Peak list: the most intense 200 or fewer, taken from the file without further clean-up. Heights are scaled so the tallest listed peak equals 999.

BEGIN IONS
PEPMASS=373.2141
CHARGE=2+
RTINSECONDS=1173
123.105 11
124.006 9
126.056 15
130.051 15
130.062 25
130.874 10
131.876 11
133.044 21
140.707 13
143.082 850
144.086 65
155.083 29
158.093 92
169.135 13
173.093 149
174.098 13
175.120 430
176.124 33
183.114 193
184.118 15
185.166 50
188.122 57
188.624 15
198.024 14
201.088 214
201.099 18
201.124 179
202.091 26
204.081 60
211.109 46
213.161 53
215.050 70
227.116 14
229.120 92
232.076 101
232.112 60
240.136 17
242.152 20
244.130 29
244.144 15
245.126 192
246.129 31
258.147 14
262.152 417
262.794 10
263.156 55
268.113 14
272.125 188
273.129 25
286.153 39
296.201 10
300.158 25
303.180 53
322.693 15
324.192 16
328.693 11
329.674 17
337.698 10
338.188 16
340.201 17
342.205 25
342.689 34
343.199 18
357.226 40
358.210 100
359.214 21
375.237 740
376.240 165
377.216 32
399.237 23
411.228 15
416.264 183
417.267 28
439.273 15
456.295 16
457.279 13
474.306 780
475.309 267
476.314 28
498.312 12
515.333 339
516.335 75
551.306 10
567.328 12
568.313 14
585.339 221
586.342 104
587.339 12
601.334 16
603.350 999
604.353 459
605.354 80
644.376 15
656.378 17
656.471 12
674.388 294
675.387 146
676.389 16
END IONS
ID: AAEVLSR [0.99]
Modified residues: none | Theoretical neutral mass: 744.4130 Da | Precursor mass error: +0.9 ppm | Matched intensity: 83% | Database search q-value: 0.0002 | Order taken from the database: none
Fragment matches:
b2+	143.082
b2+ iso1	144.086
y1-NH3+	158.093
int AE-CO	173.093
int AE-CO iso1	174.098
y1+	175.120
y1+ iso1	176.124
int LS-H2O	183.114
int LS-H2O iso1	184.118
int VL-CO	185.166
int AE	201.088
int LS	201.124
int AE iso1	202.091
int EV-H2O	211.109
int VL	213.161
int EV	229.120
a3+	244.130
y2-H2O+	244.144
y2-NH3+	245.126
y2-NH3+ iso1	246.129
y2+	262.152
y2+ iso1	263.156
b3+	272.125
b3+ iso1	273.129
int AEV	300.158
int EVL-H2O	324.192
y6-H2O++	328.693
y6++	337.698
int EVL	342.205
y3-H2O+	357.226
y3-NH3+	358.210
y3-NH3+ iso1	359.214
y3+	375.237
y3+ iso1	376.240
y4-H2O+	456.295
y4-NH3+	457.279
y4+	474.306
y4+ iso1	475.309
y4+ iso2	476.314
y5-H2O+	585.339
y5-H2O+ iso1	586.342
y5+	603.350
y5+ iso1	604.353
y5+ iso2	605.354
y6-H2O+	656.378
y6+	674.388
y6+ iso1	675.387
y6+ iso2	676.389

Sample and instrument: Species of origin: Trichoplusia ni. Sample conditions: strain: High Five cells; material: purified recombinant human UBR4/KCMF1/CALM1 complex with copurified insect proteins; extract: HisTrap affinity and size-exclusion purification. The protease used was trypsin. Recorded with HCD fragmentation (instrument: Orbitrap Exploris 480).